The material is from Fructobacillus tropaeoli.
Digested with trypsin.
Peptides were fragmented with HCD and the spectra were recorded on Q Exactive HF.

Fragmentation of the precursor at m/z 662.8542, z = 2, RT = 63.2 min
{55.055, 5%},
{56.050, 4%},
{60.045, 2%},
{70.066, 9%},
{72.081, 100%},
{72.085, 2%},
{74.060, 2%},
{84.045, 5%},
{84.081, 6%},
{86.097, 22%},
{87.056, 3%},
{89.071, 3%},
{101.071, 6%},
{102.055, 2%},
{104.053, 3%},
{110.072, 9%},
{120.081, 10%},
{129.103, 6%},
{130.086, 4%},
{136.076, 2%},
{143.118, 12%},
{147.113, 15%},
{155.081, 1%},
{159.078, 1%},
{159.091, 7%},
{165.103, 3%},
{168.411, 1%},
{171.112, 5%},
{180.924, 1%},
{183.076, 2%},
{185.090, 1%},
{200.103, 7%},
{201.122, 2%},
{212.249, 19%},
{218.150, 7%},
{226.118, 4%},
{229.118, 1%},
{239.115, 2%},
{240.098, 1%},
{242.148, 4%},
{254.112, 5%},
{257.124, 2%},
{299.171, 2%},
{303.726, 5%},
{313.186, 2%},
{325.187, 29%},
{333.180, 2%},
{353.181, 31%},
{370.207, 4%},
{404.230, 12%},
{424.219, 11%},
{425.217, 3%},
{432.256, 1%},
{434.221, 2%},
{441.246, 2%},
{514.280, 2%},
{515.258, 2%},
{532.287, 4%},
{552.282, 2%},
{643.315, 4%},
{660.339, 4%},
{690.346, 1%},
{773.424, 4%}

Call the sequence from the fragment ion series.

With a charge of 2+, the precursor at m/z 662.8542 amounts to 1323.694 Da as a neutral molecule.

The y ladder begins at 19.018 (water plus a proton) and is read from the C-terminus:
y1 147.113: +128.095 = K
y2 218.150: +71.037 = A
y3 404.230: +186.080 = W
y4 532.287: +128.057 = Q
y5 660.339: +128.052 = Q
y6 773.424: +113.085 = L/I
Spacing between the final y ion and MH+: 551.28 = a stretch of undetermined residues

b ions read from the N-terminal end; the starting point is a proton (1.007):
b(n) 183.076: +182.069 = a stretch of undetermined residues
b(n) 254.112: +71.036 = A
b(n) 353.181: +99.069 = V
b(n) 424.219: +71.038 = A
b(n) 552.282: +128.063 = Q

So far the sequence reads [182.069 Da]AVAQLQQWAK, with masses in place of the unread parts. Read L as L or I.

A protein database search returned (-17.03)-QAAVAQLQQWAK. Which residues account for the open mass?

182.069 = (-17.03)-QA (calculated 182.069)
Total: 1323.694 Da calculated, 1323.694 Da from the precursor.

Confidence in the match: 0.99
Fragment assignments: {"72.081": "imm(V)", "84.045": "a1", "84.081": "imm(K-NH3)", "86.097": "imm(L/I)", "101.071": "imm(Q)", "129.103": "y1-H2O", "130.086": "y1-NH3", "143.118": "int. AV-CO", "147.113": "y1", "155.081": "a2", "159.091": "imm(W)", "171.112": "int. AV", "183.076": "b2", "200.103": "int. AQ", "201.122": "y2-NH3", "218.150": "y2", "226.118": "a3", "242.148": "int. QL", "254.112": "b3", "257.124": "int. QQ", "299.171": "int. VAQ", "313.186": "int. AQL", "325.187": "a4", "353.181": "b4", "370.207": "int. QLQ", "404.230": "y3", "424.219": "b5", "441.246": "int. AQLQ", "514.280": "y4-H2O", "515.258": "y4-NH3", "532.287": "y4", "552.282": "b6", "643.315": "y5-NH3", "660.339": "y5", "773.424": "y6"}